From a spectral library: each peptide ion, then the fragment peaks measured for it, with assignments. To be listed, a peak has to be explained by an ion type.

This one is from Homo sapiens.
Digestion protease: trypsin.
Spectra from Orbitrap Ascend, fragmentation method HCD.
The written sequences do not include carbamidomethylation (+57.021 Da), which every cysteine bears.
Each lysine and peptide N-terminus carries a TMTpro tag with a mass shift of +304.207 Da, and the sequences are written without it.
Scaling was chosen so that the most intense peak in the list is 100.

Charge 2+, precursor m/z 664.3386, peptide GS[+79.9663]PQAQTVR
158.092 2 y1-NH3
175.119 10 y1
274.187 2 y2
305.214 1 whole tag
362.235 3 b1
375.234 2 y3
425.212 1 internal PQAQ
431.257 29 b2-H3PO4
486.265 1 y4-NH3
503.293 3 y4
529.234 1 b2
557.302 1 y5-NH3
574.331 4 y5
615.349 100 p-H3PO4++
655.333 7 p-H2O++
655.826 1 p-NH3++
656.372 2 b4-H3PO4
727.406 2 b5-H3PO4
754.343 1 b4
781.430 3 y7-H2O
782.416 2 y7-NH3
799.440 49 y7
825.381 2 b5
868.462 1 y8-H3PO4
953.447 1 b6
Chance of being right: 0.99

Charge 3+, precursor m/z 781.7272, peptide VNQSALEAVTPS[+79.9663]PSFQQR
175.119 8 y1
201.087 3 internal EA
201.123 7 internal VT
243.134 19 internal LE
265.058 7 internal PS[+79.9663]
272.160 7 internal SAL
303.177 5 y2
305.214 3 whole tag
314.171 8 internal ALE
401.203 3 internal SALE
404.283 15 b1
416.209 6 y7-H3PO4++
431.236 7 y3
464.735 5 y8-H3PO4++
513.724 14 y8++
518.326 12 b2
564.248 4 y9++
578.304 7 y4
646.385 15 b3
665.336 6 y5
715.406 12 b4-H2O
733.417 18 b4
762.389 51 y6
776.459 4 a5
786.443 8 b5-H2O
787.434 4 b5-NH3
804.454 80 b5
831.410 9 y7-H3PO4
917.537 20 b6
928.462 100 y8-H3PO4
929.389 5 y7
1026.440 17 y8
1029.509 19 y9-H3PO4
1046.580 23 b7
1117.618 21 b8
1127.488 8 y9
1128.580 13 y10-H3PO4
1199.614 6 y11-H3PO4
1216.686 10 b9
1226.558 3 y10
1317.734 8 b10
1328.660 4 y12-H3PO4
Chance of being right: 0.99